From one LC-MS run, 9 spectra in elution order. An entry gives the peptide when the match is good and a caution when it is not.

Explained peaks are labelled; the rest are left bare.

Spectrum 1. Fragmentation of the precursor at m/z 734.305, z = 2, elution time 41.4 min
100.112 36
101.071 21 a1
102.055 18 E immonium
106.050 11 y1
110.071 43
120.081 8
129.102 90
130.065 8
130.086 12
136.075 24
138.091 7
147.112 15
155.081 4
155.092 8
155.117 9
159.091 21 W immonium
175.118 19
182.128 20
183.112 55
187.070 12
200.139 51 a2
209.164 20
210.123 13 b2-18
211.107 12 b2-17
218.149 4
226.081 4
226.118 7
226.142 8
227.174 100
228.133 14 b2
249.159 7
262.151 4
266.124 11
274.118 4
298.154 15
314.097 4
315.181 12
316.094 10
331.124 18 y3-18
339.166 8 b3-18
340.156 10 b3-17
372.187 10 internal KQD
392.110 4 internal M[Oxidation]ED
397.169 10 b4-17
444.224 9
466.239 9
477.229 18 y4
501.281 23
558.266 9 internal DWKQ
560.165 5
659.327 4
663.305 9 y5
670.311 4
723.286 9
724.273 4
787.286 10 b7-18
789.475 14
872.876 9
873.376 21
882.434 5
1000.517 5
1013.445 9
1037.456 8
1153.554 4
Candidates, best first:
1. QVEGM[Oxidation]EDWKQDS | favoured

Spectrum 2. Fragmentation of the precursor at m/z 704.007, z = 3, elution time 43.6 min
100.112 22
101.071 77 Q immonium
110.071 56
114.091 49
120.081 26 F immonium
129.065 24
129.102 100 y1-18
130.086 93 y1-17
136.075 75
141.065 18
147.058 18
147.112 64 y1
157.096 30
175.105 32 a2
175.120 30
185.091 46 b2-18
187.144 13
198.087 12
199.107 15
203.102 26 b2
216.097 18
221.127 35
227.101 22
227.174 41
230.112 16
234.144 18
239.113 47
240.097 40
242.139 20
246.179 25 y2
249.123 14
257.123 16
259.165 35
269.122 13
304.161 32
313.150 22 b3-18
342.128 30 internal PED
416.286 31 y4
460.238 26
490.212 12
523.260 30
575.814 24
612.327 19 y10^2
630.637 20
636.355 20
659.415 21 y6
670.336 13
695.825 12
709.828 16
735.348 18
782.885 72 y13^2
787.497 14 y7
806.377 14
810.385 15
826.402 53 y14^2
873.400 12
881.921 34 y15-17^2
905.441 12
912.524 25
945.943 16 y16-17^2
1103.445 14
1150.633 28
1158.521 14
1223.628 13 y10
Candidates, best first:
1. TTQQSPEDC[Propionamide]DFKKDGLVK | favoured

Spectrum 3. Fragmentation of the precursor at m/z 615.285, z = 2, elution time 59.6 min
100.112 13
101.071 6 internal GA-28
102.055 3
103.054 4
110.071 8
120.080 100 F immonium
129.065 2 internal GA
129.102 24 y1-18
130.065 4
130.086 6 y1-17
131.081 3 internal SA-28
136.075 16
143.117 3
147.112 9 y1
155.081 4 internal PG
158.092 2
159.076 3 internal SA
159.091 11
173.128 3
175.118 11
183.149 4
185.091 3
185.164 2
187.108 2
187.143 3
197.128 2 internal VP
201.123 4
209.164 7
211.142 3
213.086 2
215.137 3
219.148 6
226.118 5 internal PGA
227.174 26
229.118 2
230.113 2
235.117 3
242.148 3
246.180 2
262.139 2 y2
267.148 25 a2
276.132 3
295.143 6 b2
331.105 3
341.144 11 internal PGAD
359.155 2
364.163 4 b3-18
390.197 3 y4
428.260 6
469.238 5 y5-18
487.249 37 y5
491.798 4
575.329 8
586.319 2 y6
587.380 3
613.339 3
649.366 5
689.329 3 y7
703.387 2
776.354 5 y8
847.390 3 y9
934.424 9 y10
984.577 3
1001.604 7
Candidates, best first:
1. FFSASCVPGADK at M+1 | secure
Share of listed intensity explained: 58% | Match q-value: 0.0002

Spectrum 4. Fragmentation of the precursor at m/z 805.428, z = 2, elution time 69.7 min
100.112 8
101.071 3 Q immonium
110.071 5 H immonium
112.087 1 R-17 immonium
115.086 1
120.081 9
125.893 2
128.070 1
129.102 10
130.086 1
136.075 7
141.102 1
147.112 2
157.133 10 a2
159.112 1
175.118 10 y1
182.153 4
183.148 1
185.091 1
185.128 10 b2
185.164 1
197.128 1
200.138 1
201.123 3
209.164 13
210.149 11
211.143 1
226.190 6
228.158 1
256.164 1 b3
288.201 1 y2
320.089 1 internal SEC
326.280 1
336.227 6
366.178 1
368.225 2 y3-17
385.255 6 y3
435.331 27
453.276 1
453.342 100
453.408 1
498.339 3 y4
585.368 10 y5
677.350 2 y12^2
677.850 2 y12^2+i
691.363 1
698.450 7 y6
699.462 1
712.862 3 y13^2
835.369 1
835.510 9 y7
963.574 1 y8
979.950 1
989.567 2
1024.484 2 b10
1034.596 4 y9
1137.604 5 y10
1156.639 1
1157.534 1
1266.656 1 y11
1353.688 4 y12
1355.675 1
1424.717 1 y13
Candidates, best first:
1. ALASECAQHLSLPLR at M+1 | secure
Share of listed intensity explained: 31% | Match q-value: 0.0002

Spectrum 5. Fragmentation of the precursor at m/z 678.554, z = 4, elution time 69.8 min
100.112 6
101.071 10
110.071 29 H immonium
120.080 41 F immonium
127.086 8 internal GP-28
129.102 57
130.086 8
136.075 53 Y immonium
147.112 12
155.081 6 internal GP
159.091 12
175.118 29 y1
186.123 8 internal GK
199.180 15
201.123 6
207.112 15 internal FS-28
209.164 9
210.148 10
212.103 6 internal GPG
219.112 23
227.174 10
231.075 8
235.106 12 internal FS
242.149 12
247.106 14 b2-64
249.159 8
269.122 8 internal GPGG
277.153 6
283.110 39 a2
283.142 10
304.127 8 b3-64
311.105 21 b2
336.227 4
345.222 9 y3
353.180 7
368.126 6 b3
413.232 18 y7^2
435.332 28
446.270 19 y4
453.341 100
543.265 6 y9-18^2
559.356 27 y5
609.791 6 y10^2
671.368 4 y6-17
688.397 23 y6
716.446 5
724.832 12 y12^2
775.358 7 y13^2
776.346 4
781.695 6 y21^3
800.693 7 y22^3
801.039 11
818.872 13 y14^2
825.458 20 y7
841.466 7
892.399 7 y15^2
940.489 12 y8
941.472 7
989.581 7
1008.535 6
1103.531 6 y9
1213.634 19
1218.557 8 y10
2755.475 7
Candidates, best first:
1. M[Oxidation]YGPGGGKYFSTTEDYDHEITGLR at M+1 | secure
Share of listed intensity explained: 54% | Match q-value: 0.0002

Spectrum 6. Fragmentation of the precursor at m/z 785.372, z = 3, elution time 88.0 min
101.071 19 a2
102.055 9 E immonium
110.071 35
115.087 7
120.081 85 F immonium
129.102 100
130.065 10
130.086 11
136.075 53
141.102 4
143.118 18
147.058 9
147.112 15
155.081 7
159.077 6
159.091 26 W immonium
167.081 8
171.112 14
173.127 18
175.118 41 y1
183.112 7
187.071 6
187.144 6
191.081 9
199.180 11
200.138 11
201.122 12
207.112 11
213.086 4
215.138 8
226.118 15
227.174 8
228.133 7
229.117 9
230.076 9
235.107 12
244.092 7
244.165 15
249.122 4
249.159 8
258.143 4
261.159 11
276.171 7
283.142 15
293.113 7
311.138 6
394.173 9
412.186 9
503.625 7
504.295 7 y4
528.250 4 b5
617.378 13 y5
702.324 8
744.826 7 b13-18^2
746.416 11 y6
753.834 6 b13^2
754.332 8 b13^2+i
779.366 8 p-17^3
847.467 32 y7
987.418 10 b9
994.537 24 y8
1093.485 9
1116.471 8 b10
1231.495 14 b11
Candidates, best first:
1. AGENRWGTDEDKFTEILCLR at M+1 | probable
Share of listed intensity explained: 36% | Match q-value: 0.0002

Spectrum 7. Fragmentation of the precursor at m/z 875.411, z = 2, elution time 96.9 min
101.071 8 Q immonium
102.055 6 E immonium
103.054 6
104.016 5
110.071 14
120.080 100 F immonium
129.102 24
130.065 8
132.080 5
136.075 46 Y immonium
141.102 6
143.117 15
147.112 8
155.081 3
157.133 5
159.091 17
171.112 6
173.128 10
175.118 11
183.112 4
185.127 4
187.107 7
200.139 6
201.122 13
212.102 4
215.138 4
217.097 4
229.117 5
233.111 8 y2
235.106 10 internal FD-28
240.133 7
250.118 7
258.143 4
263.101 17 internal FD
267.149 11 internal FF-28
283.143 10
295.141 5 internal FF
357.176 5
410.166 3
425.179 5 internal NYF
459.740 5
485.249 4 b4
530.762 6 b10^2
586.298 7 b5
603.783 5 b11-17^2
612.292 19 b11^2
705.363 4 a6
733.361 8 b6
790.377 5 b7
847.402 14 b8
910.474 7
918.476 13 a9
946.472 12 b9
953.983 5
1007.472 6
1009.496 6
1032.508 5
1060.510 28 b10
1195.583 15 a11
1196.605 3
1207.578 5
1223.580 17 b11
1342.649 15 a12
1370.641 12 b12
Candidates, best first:
1. AREQTFGGVNYFFDV | secure
Share of listed intensity explained: 60% | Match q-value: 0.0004

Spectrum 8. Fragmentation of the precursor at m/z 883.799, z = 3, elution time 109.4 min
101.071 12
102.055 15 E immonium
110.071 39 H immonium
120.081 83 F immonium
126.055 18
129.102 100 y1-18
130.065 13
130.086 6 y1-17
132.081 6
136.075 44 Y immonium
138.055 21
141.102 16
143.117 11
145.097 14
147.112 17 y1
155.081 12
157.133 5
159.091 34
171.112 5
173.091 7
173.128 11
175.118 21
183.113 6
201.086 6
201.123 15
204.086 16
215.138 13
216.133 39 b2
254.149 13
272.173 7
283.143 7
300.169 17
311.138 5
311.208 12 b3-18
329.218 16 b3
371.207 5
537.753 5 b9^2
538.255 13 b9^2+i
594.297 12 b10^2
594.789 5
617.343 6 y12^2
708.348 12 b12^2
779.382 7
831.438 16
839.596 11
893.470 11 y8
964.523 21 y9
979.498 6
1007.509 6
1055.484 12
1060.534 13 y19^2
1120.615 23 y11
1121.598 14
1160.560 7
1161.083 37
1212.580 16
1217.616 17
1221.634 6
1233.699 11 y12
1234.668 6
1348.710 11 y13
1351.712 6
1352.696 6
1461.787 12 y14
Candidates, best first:
1. SKIAEYMNHLIDIGVAGFRLDASK at M+1 | uncertain
2. SKIAEYMNHLIDIGVAGFRIDASK at M+1 | uncertain

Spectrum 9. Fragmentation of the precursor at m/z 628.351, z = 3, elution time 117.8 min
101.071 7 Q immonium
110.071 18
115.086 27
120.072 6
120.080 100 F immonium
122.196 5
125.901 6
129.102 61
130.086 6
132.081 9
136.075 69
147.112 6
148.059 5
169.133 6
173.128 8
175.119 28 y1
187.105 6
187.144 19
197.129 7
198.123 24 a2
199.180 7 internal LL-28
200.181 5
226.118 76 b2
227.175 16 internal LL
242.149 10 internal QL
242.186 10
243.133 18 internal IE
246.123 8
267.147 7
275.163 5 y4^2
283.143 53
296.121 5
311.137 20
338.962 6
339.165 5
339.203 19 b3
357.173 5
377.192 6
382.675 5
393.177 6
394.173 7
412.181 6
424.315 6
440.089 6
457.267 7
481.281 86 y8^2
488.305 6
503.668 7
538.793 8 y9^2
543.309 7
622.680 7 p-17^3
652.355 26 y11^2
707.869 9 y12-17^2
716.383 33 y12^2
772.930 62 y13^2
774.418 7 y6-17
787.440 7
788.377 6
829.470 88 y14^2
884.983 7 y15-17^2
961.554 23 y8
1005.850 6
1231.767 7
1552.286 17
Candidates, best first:
1. PQLLQNIN[Deamidated]GIIEAFRR | secure
Share of listed intensity explained: 57% | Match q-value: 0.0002

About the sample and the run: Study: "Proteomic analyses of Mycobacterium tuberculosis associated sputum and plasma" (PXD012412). Species listed for the study: Mycobacterium tuberculosis and Homo sapiens. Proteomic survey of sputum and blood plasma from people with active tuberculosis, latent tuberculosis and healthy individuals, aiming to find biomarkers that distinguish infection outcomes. Sample conditions: extract: FASP tryptic digest. Proteins were cut into peptides with trypsin. Note that the data were acquired on Q Exactive with HCD fragmentation.